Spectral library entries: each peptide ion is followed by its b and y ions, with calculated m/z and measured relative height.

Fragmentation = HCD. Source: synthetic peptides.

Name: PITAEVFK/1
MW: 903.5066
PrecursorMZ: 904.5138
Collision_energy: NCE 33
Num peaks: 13
147.1128 4 y1
211.1441 17 b2
294.1812 27 y2
312.1918 27 b3
383.2289 21 b4
393.2496 16 y3
512.2715 100 b5
522.2922 16 y4
593.3293 23 y5
611.3399 48 b6
694.3770 25 y6
758.4083 9 b7
807.4611 5 y7

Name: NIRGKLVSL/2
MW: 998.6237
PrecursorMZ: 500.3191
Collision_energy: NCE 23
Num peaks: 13
132.1019 9 y1
219.1339 75 y2
228.1343 4 b2
318.2024 11 y3
341.7216 3 b6++
384.2354 5 b3
391.2558 100 b7++
431.2864 3 y4
434.7718 65 b8++
569.3518 16 b5
682.4359 27 b6
772.5040 6 y7
781.5043 76 b7

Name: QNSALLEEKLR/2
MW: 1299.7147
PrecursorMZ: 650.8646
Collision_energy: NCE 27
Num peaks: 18
175.1190 27 y1
243.1088 32 b2
288.2030 15 y2
330.1408 8 b3
401.1779 16 b4
416.2980 18 y3
450.7793 10 y7++
514.2620 10 b5
529.8138 24 y9++
545.3406 26 y4
586.8353 21 y10++
674.3832 73 y5
787.4672 100 y6
900.5513 62 y7
971.5884 38 y8
1058.6205 63 y9
1126.6102 3 b10
1172.6633 11 y10

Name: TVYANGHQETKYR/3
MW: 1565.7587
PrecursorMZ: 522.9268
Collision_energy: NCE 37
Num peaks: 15
175.1190 45 y1
201.1234 49 b2
338.1823 16 y2
466.2773 6 y3
481.2462 40 y7++
509.7569 44 y8++
549.2667 5 b5
566.7783 61 y9++
602.2969 73 y10++
683.8286 100 y11++
696.3675 45 y5
824.4261 95 y6
961.4850 20 y7
1018.5065 29 y8
1132.5494 25 y9

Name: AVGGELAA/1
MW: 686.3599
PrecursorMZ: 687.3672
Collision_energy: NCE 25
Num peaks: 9
274.1761 3 y3
285.1557 1 b4
403.2187 2 y4
414.1983 28 b5
460.2402 2 y5
517.2617 14 y6
527.2824 66 b6
598.3195 100 b7
616.3301 1 y7